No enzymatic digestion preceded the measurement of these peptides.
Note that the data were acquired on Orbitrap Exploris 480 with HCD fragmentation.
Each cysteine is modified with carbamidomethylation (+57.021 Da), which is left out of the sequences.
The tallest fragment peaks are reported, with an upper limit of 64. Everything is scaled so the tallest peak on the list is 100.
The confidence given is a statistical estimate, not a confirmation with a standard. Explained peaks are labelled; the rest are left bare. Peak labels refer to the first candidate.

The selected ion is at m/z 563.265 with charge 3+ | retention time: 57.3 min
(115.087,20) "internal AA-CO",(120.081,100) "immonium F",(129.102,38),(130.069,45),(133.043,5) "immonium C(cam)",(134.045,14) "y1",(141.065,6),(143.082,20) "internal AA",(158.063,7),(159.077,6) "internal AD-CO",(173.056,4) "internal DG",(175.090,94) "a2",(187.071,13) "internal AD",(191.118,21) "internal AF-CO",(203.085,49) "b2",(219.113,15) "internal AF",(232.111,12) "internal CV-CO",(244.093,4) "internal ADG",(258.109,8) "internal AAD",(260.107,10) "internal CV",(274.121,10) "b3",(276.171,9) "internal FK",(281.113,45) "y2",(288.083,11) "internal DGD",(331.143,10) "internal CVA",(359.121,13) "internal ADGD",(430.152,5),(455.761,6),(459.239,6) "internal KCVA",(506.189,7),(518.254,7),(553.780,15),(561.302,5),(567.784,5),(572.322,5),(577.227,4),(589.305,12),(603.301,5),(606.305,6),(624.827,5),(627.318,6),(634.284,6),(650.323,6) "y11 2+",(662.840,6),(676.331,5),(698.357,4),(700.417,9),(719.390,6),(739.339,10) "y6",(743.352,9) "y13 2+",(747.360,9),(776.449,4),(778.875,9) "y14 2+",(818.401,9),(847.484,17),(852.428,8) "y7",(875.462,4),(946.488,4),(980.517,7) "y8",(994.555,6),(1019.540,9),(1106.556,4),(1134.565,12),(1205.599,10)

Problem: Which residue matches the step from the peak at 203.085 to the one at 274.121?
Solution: They sit 71.036 apart, and that matches alanine (A) (residue mass 71.037).

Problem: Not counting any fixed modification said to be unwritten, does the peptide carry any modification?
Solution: Negative.

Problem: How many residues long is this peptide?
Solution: 15 residues long.

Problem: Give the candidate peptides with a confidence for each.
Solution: MAADGDFKIKCVAFD
P(correct): 0.99

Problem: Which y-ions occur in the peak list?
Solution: y1, y2, y6, y7, y8, y11, y13 and y14.

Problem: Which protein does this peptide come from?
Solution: Galectin-1 (LGALS1, P09382), residues 121 to 135.

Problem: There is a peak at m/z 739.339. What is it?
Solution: m/z 739.339 is labelled y6, which refers to the last 6 residues (KCVAFD), charge 1+.

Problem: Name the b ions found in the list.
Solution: b2 and b3.